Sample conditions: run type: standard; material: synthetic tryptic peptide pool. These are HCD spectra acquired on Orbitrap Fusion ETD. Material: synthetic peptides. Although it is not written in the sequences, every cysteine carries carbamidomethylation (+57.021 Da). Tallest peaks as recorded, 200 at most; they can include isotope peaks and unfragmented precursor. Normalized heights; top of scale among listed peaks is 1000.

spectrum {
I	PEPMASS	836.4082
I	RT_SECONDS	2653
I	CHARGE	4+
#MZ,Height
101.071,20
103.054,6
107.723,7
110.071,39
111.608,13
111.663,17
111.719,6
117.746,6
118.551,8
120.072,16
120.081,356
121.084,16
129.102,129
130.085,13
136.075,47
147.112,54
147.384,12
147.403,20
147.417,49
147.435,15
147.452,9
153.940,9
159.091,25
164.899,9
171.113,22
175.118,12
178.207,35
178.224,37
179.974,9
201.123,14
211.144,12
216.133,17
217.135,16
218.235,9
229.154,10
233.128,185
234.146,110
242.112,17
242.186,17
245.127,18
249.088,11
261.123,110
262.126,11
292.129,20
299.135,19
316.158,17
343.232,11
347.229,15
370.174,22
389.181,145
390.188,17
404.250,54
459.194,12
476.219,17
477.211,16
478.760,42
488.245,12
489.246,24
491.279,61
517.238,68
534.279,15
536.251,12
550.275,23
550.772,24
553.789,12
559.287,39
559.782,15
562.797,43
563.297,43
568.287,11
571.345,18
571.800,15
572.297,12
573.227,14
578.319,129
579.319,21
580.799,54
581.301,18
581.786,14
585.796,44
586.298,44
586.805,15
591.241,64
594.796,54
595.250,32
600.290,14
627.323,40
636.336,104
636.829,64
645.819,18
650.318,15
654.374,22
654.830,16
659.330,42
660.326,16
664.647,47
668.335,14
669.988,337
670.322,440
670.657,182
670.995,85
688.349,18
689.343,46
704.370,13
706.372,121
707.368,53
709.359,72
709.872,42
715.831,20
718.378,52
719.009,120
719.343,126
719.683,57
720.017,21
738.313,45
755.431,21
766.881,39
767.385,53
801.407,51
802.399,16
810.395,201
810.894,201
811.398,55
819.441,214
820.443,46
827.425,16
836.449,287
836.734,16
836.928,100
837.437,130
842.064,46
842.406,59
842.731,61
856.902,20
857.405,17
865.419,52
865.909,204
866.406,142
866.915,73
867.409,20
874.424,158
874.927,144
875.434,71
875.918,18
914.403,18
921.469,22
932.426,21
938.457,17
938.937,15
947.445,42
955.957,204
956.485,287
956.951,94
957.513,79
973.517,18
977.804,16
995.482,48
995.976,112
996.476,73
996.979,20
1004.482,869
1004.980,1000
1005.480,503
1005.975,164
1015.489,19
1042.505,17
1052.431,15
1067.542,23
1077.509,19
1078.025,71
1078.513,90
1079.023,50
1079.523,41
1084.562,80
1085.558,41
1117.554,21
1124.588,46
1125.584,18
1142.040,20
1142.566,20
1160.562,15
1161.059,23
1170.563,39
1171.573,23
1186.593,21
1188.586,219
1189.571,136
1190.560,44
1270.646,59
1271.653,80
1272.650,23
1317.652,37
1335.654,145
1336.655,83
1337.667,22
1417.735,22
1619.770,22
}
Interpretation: LKESLM[Oxidation]TPGSGAFPYQSDFWQHLQSSGLSK, very high, 99%
Mods: oxidation on M6 | Molecular formula: C150H224N38O47S | Theoretical neutral mass: 3341.6027 Da | Precursor mass error: +0.3 ppm | Share of listed intensity explained: 82% | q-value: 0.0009
Peak labels:
101.071 → Q immonium
110.071 → H immonium
120.081 → F immonium
121.084 → F immonium 13C
129.102 → y1-H2O
130.085 → y1-NH3
136.075 → Y immonium
147.112 → y1
159.091 → W immonium
171.113 → internal-GL
201.123 → internal-SL
216.133 → y2-H2O
217.135 → internal-FP-CO
233.128 → internal-LM[Oxidation]-CO
234.146 → y2
242.112 → internal-PGS
242.186 → b2
245.127 → internal-FP
249.088 → internal-M[Oxidation]T
261.123 → internal-LM[Oxidation]
262.126 → internal-LM[Oxidation] 13C
292.129 → internal-YQ
299.135 → internal-PGSG
343.232 → a3
347.229 → y3
370.174 → internal-PGSGA
389.181 → internal-PYQ
390.188 → internal-PYQ 13C
404.250 → y4
476.219 → internal-PYQS
478.760 → y9++
491.279 → y5
517.238 → internal-PGSGAF
534.279 → y10-NH3++
536.251 → internal-FPYQ
550.275 → b11-H2O++
550.772 → b11-NH3++
559.287 → b11++
559.782 → b11++ 13C
571.345 → b5
578.319 → y6
579.319 → y6 13C
585.796 → b12-H2O++
586.298 → b12-H2O++ 13C
586.805 → b12-H2O++ 13C2
591.241 → internal-PYQSD
594.796 → b12++
627.323 → y11-NH3++
654.374 → b6-CH4SO
659.330 → b13-H2O++
668.335 → b13++
669.988 → y17+++
670.322 → y17+++ 13C
670.657 → y17+++ 13C2
670.995 → y17+++ 13C3
688.349 → y7-H2O
689.343 → y7-NH3
706.372 → y7
707.368 → y7 13C
709.359 → y12++
709.872 → y12++ 13C
718.378 → b6
719.009 → y18+++
719.343 → y18+++ 13C
719.683 → y18+++ 13C2
720.017 → y18+++ 13C3
738.313 → internal-PYQSDF
755.431 → b7-CH4SO
766.881 → y13++
767.385 → y13++ 13C
801.407 → b7-H2O
802.399 → b7-NH3
810.395 → y14++
810.894 → y14++ 13C
811.398 → y14++ 13C2
819.441 → b7
820.443 → b7 13C
842.064 → b22+++
842.406 → b22+++ 13C
842.731 → b22+++ 13C2
865.419 → y15-H2O++
865.909 → y15-NH3++
866.406 → y15-NH3++ 13C
866.915 → y15-NH3++ 13C2
867.409 → y15-NH3++ 13C3
874.424 → y15++
874.927 → y15++ 13C
875.434 → y15++ 13C2
947.445 → y16-NH3++
955.957 → y16++
973.517 → b9
995.482 → y17-H2O++
995.976 → y17-NH3++
996.476 → y17-NH3++ 13C
996.979 → y17-NH3++ 13C2
1004.482 → y17++
1004.980 → y17++ 13C
1005.480 → y17++ 13C2
1005.975 → y17++ 13C3
1042.505 → b10-H2O
1067.542 → y10-NH3
1078.025 → y18++
1078.513 → y18++ 13C
1079.023 → y18++ 13C2
1079.523 → y18++ 13C3
1084.562 → y10
1085.558 → y10 13C
1117.554 → b11
1124.588 → b12-CH4SO
1125.584 → b12-CH4SO 13C
1142.040 → y20++
1170.563 → b12-H2O
1171.573 → b12-H2O 13C
1188.586 → b12
1189.571 → b12 13C
1190.560 → b12 13C2
1270.646 → y11
1271.653 → b13-CH4SO
1272.650 → b13-CH4SO 13C
1317.652 → b13-H2O
1335.654 → b13
1336.655 → b13 13C
1337.667 → b13 13C2
1417.735 → y12
1619.770 → y14